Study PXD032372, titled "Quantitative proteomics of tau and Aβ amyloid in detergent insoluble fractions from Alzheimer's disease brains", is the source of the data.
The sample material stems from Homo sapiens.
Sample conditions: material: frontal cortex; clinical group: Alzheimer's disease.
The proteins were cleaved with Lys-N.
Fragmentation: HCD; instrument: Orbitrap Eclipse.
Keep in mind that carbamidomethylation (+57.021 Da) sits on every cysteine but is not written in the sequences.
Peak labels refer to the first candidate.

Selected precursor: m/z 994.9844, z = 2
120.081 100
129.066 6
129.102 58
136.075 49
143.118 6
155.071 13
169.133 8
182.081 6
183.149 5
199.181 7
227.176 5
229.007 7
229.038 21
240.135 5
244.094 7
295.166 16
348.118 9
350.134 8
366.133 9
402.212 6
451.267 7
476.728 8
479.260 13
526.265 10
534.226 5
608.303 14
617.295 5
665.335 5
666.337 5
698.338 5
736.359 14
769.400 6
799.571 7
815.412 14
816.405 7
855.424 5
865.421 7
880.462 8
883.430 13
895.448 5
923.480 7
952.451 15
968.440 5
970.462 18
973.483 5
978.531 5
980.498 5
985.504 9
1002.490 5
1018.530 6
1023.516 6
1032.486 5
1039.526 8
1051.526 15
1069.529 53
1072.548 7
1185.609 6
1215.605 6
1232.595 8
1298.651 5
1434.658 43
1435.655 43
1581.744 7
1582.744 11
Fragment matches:
182.081 → y1 +Y
295.166 → y2 +L
479.260 → b5
608.303 → b6 +E
736.359 → b8 +GA
883.430 → b9 +F
970.462 → b10 +S
1069.529 → b11 +V
1232.595 → b12 +Y
1434.658 → b14 +SD
865.421 → b9-H2O
952.451 → b10-H2O
476.728 → b10-H2O^2
1051.526 → b11-H2O
526.265 → b11-H2O^2
895.448 → b17-H2O^2
451.267 → a5
129.066 → internal GA
199.181 → internal LL-CO
227.176 → internal LL
350.134 → internal SDF
120.081 → imm. F
136.075 → imm. Y
1435.655 → b14 M+1
Possible identities:
1. KN[Ammonia-loss]GPVEGAFSVYSDFLLY [favoured, 70%]
Precursor neutral mass: 1987.954 Da